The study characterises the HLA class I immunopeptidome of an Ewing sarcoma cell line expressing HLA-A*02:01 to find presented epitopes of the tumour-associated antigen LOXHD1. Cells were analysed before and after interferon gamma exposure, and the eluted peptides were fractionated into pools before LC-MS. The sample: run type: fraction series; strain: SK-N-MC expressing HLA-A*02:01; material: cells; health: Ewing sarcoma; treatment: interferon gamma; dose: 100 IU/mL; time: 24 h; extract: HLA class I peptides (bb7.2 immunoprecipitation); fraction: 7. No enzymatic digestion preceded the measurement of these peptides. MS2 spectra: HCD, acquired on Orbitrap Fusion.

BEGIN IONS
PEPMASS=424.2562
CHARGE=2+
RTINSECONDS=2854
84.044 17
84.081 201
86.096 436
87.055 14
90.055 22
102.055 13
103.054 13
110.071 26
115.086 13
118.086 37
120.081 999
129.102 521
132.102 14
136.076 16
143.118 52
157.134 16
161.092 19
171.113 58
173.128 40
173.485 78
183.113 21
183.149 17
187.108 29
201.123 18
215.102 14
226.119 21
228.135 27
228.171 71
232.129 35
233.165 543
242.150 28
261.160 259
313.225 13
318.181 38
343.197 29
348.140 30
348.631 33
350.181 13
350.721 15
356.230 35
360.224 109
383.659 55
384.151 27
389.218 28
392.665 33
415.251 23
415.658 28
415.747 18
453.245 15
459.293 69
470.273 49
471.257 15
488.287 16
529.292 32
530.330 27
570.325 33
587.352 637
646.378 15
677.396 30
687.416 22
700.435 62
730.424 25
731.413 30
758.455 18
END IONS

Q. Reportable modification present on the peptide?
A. No.

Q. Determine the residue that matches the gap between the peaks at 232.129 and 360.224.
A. The match is lysine (K): gap 128.095, residue mass 128.095.

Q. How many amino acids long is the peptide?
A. The peptide is 8 residues long.

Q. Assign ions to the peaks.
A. 118.086 y(1) +V | 232.129 y(2) +N | 360.224 y(3) +K | 459.293 y(4) +V | 530.330 y(5) +A | 587.352 y(6) +G | 700.435 y(7) +L | 350.721 y(7) 2+ | 261.160 b(2) +FL | 318.181 b(3) +G | 389.218 b(4) +A | 488.287 b(5) +V | 730.424 b(7) +KN | 215.102 y(2)-NH3 | 343.197 y(3)-NH3 | 570.325 y(6)-NH3 | 470.273 b(5)-H2O | 233.165 a(2) | 415.251 parent-H2O 2+ | 415.747 parent-NH3 2+ | 143.118 internal-LG-CO | 171.113 internal-LG | 228.135 internal-GAV | 228.171 internal-VK | 242.150 internal-LGA | 356.230 internal-GAVK | 84.081 imm. K-NH3 | 86.096 imm. L/I | 87.055 imm. N | 120.081 imm. F

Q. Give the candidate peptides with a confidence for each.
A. FLGAVKNV, high, 98%

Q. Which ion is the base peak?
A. The peak at m/z 120.081 belongs to imm. F, i.e. the immonium ion of phenylalanine.

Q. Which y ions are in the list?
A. y1, y2, y3, y4, y5, y6 and y7.